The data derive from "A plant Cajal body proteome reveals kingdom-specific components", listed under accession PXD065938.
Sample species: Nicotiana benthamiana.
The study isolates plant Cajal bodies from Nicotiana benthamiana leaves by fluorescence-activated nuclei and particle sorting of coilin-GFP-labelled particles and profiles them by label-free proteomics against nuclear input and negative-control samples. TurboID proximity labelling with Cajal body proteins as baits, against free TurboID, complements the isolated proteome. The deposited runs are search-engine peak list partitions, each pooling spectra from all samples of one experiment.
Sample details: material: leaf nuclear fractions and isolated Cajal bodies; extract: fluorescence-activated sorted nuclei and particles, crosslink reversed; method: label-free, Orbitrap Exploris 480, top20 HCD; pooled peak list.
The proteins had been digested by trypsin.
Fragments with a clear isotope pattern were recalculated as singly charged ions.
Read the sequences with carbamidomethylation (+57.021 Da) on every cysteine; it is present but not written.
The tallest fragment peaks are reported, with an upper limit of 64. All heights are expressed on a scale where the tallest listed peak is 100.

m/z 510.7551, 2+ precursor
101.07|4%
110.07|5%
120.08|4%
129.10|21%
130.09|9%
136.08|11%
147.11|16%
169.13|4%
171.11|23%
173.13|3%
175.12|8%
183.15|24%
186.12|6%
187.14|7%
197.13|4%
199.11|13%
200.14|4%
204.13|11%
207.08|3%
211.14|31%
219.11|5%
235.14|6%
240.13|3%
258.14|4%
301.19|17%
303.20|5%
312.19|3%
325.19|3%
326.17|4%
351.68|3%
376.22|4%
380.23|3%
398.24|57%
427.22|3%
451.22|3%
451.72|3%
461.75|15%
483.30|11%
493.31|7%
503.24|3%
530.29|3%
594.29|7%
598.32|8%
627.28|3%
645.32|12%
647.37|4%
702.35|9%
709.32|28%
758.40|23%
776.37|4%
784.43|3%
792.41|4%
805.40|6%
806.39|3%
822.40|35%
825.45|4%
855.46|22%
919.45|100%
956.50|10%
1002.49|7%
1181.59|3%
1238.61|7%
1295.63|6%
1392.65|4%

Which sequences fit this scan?
#1 TPLDM(ox)ATQK	0.99

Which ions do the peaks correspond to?
101.07 -> imm Q, 129.10 -> y1-H2O, 130.09 -> y1-NH3, 147.11 -> y1, 171.11 -> a2, 199.11 -> b2, 258.14 -> y2-NH3, 312.19 -> b3, 326.17 -> int PLD, 376.22 -> y3, 427.22 -> b4, 451.22 -> y8-H2O++, 451.72 -> y8-H2O++ M+1, 530.29 -> y5-CH4SO, 594.29 -> y5, 627.28 -> b6-H2O, 645.32 -> y6-CH4SO, 709.32 -> y6, 758.40 -> y7-CH4SO, 822.40 -> y7, 855.46 -> y8-CH4SO, 919.45 -> y8

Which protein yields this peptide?
Peptidyl-prolyl cis-trans isomerase E (LOC104220179, A0A1U7VWH0, Nicotiana sylvestris), residues 39 to 47; the same sequence is also encoded elsewhere (other genes: 1).

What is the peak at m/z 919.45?
Ion y8 is the peak at m/z 919.45: the last 8 residues (PLDMATQK), charge 1+.

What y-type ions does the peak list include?
y1, y3, y5, y6, y7 and y8.